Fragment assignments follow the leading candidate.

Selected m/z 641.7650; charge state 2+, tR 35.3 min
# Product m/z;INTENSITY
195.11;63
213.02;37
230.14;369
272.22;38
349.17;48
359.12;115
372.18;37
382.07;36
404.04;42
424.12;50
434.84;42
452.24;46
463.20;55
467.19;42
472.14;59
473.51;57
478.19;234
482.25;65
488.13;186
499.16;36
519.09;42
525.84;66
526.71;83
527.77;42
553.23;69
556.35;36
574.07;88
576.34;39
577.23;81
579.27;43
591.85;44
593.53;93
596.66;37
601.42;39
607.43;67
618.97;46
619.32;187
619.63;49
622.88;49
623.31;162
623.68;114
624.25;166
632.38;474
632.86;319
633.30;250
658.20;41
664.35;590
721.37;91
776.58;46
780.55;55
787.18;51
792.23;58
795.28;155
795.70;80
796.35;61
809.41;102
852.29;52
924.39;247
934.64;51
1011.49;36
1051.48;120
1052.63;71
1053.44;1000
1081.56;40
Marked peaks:
1053.44 y9
664.35 y6
632.38 parent-18^2
230.14 b2
924.39 y8
478.19 y4
619.32 b5
488.13 b4
795.28 y7
359.12 b3
607.43 y5
787.18 b7-18
349.17 y3
658.20 b6-18
213.02 b2-17
Proposed peptides:
1. TQEEMGEEMAK 0.99
Theoretical neutral mass: 1281.5217 Da
Error: -4.9 ppm
Matched intensity: 52%
Bond coverage: 7 of 10
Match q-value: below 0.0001
Protein: UBA domain-containing protein (AB1Y20_004553, A0AB34IX26)

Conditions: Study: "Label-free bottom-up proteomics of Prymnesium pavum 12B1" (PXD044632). Species: Prymnesium parvum. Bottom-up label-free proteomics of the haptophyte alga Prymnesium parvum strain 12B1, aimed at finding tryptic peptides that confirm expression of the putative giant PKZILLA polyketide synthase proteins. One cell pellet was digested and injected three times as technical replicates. Recorded for this sample: strain: 12B1; material: lyophilized cell pellet; extract: tryptic peptides (urea/SDS lysate). Proteins were cut into peptides with trypsin. Fragmentation by CID; spectra measured on Orbitrap Fusion. MS2 resolution: low (0.5 m/z tolerance).